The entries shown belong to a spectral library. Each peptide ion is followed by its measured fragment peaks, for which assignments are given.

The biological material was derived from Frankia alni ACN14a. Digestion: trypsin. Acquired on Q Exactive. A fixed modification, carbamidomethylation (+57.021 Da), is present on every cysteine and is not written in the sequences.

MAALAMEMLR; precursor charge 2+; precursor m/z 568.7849
[750.364,1.000] y6
[274.122,0.839] b3
[203.085,0.827] b2
[175.090,0.675] a2
[934.486,0.562] y8
[679.327,0.477] y5
[104.053,0.398] M immonium
[863.448,0.393] y7
[86.097,0.281] L/I immonium
[1005.522,0.253] y9
[175.118,0.240] y1
[157.134,0.216] internal-AL-CO
[130.069,0.189]
[185.129,0.186] internal-AL
[256.166,0.177] internal-AAL
[548.287,0.174] y4
[419.244,0.155] y3
[359.211,0.084] a4
[211.144,0.077]
[159.091,0.073]
[654.379,0.071]
[213.087,0.060]
[136.075,0.058]
[653.373,0.057]
[327.204,0.057] internal-AALA
[345.159,0.049]
[387.208,0.047] b4
[158.064,0.044]
[752.358,0.044]
[552.297,0.042]
[961.525,0.041]
[288.204,0.037] y2
[271.177,0.036] y2-NH3
[261.090,0.036] internal-ME
[810.468,0.036]
[332.128,0.035] internal-AME
[402.217,0.034] y3-NH3
[110.072,0.031]
[183.149,0.030]
[158.092,0.028] y1-NH3
[246.127,0.027] a3
[300.138,0.027]
[101.071,0.026]
[229.100,0.026]
[316.169,0.026] internal-LAM
[185.092,0.025]
[923.548,0.025]
[423.213,0.025]
[665.378,0.022]
[127.086,0.022]
[579.337,0.022]
[962.517,0.021]
[143.082,0.021] internal-AA
[342.185,0.021]
[1038.578,0.021]
[692.420,0.020]
[463.168,0.020] internal-AMEM
[209.104,0.020]
[413.221,0.019]
[226.119,0.019]
[84.045,0.019] E-H2O immonium
[383.193,0.019]
[115.087,0.019] internal-AA-CO
[522.285,0.018]
Certainty: confident